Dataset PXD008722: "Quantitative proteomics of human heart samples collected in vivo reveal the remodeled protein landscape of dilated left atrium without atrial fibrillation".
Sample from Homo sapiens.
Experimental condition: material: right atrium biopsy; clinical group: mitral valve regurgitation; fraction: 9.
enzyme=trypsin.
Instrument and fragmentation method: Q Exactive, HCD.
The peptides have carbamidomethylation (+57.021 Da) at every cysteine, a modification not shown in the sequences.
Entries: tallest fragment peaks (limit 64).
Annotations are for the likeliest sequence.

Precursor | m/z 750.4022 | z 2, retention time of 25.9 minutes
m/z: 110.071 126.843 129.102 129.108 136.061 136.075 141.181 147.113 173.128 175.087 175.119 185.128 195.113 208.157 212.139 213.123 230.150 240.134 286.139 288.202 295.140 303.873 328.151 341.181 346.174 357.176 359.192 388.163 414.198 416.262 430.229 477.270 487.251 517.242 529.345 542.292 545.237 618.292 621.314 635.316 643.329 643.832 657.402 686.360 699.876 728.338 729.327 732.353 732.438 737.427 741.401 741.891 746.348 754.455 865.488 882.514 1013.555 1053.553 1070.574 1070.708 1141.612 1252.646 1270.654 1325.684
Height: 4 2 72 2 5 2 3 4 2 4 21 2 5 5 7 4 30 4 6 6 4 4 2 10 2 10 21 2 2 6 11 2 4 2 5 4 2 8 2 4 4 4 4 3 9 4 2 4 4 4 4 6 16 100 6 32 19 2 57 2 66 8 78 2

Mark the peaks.
175.12 y1, 288.20 y2, 416.26 y3, 529.35 y4, 657.40 y5, 754.46 y6, 882.51 y7, 1013.56 y8, 1070.57 y9, 1141.61 y10, 1270.65 y11, 699.88 y12^2+, 230.15 b2, 359.19 b3, 430.23 b4, 487.25 b5, 618.29 b6, 746.35 b7, 1325.68 b12, 737.43 y6-NH3, 865.49 y7-NH3, 1053.55 y9-NH3, 1252.65 y11-H2O, 212.14 b2-H2O, 213.12 b2-NH3, 341.18 b3-H2O, 728.34 b7-H2O, 729.33 b7-NH3, 741.40 precursor-H2O^2+, 741.89 precursor-NH3^2+, 388.16 int(AGMQ)

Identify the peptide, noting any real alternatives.
TKEAGMQPQLQIR 99%